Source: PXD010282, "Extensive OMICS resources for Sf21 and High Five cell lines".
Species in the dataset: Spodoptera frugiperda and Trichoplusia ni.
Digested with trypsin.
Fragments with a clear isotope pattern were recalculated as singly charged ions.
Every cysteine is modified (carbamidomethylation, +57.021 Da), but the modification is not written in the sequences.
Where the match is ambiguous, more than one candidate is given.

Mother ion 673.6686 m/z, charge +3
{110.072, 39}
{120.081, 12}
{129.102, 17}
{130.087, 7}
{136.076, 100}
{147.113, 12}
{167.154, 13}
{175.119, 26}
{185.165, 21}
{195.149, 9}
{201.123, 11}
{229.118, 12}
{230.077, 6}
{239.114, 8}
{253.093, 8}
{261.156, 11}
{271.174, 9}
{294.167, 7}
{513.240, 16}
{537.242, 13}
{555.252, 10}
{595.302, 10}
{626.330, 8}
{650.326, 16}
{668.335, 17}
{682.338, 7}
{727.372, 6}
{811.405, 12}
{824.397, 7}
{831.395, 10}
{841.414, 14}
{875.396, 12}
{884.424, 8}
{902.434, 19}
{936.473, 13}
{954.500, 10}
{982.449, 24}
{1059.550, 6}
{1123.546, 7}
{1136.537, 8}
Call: HTTQSLYAYLNTLHDNK 99%
Mods: none | Molecular formula: C89H135N25O29 | Calculated mass: 2017.9858 Da | Mass error: -0.9 ppm | Matched intensity: 65% | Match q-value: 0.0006 | Order not fixed by the main ion series: H1-T2, T3-S5, H14-D15
Assigned peaks:
110.072	imm(H)
129.102	y_1-H2O
130.087	y_1-NH3
136.076	imm(Y)
147.113	y_1
201.123	int(SL)
230.077	int(DN)
239.114	b_2
253.093	int(HD)
261.156	y_2
513.240	y_4
537.242	b_5-H2O
555.252	b_5
626.330	y_5
650.326	b_6-H2O
668.335	b_6
727.372	y_6
824.397	y_7-NH3
831.395	b_7
841.414	y_7
884.424	b_8-H2O
902.434	b_8
954.500	y_8